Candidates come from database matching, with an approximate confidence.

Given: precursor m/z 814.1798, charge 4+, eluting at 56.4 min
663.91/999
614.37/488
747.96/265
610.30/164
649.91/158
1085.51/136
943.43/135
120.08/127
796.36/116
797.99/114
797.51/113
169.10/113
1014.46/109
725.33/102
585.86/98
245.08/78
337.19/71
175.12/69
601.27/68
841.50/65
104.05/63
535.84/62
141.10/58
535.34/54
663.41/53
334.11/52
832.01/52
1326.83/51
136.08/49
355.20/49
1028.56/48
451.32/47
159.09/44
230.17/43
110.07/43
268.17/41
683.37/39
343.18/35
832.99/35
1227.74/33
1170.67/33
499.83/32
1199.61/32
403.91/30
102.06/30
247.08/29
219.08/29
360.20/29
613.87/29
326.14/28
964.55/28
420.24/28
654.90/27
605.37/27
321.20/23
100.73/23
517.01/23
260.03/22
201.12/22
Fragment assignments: {"175.12": "y1", "360.20": "y3", "610.30": "y5", "725.33": "y6", "796.36": "y7", "943.43": "y8", "1014.46": "y9", "1085.51": "y10", "499.83": "b3++", "535.34": "b4++", "585.86": "b5++", "1227.74": "b6", "614.37": "b6++", "663.91": "b7++", "747.96": "b9++", "1028.56": "b14++", "343.18": "y3-NH3", "605.37": "b6-H2O++", "654.90": "b7-H2O++", "832.01": "b11-H2O++", "141.10": "int. PA-CO", "169.10": "int. PA", "219.08": "int. SM", "245.08": "int. DE", "247.08": "int. MD", "268.17": "int. VPA", "334.11": "int. SMD", "355.20": "int. TGVP", "601.27": "int. PAVSMD", "102.06": "imm. E", "104.05": "imm. M", "120.08": "imm. F", "136.08": "imm. Y", "535.84": "b4++ iso1"}
ID: [+304.2071]-K[+304.2071]NFATGVPAVSMDELAAFADSYGQR
How sure: very high
Modifications: a TMTpro tag on the N-terminus and a TMTpro tag on K1
Formula: C132[13C]14H227N33[15N]4O44S
Precursor error: +5.1 ppm
Intensity explained: 76%
Bond coverage: 15 of 24
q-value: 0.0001
Stretches of unproven order: K1-F3, P8-A9, V10-E14, S21-Y22, G23-Q24

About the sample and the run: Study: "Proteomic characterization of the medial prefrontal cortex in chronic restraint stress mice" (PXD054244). Sample: Mus musculus. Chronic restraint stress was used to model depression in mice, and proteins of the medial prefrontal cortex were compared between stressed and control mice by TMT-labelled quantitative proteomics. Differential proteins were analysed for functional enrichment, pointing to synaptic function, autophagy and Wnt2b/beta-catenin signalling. Sample conditions: material: medial prefrontal cortex. Proteolytic enzyme: trypsin. Source instrument: Orbitrap Fusion Lumos.